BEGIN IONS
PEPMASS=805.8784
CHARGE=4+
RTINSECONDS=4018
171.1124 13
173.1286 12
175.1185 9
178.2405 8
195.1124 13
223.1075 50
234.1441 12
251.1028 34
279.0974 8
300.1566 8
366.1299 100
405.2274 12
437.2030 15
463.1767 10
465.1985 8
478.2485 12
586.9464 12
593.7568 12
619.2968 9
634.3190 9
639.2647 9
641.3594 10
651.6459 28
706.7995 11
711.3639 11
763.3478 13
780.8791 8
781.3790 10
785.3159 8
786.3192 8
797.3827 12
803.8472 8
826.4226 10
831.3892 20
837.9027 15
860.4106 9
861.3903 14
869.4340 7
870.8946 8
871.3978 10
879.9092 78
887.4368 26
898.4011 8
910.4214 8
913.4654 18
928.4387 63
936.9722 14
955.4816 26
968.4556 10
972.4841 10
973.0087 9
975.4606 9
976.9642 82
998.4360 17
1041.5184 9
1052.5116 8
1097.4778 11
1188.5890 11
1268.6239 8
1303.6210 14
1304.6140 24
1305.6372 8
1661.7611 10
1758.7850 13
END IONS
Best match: C[+57.0215]PTDELSLSNC[+57.0215]AVVNEKDFQSGQHVMVR
Probability correct: 0.99
Monoisotopic mass: 3219.4747 Da
Explained intensity: 19%
Backbone bonds with an ion: 14 of 27
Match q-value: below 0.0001
Protein: Vesicle-fusing ATPase (Nsf, P46460)
Taxon: Mus musculus
Order not shown by the fragments: C1-N10, E16-K17, G22-Q23, H24-V25, M26-V27
What each peak is:
y1 175.12
y3 405.23
y5 641.36
y13^2 780.88
y13^2 M+1 781.38
b7-H2O 785.32
b7-H2O M+1 786.32
y7 826.42
y14^2 837.90
y15^2 887.44
b8-H2O 898.40
y8 913.47
y16^2 936.97
y17^2 972.48
y9 1041.52
y18^2 1052.51
y10 1188.59
y11 1303.62
Apparently also in the isolation window: SYDVPPPPMEPDHPFYSNISK (3+), giving y2 234.14, b2 251.10, b3 366.13, b4 465.20, y6 711.36, y8 955.48, y14 1661.76

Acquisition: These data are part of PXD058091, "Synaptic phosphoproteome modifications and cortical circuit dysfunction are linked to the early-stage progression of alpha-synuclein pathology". Species: Mus musculus. Recorded for this sample: strain: C57; material: sensorimotor cortex homogenate; treatment: alpha-synuclein preformed fibrils; time: 3 months post-injection; extract: phosphopeptide enrichment (PolyMAC). Protein digestion was performed with trypsin. Tandem mass spectra were obtained on Orbitrap Fusion Lumos by means of HCD fragmentation.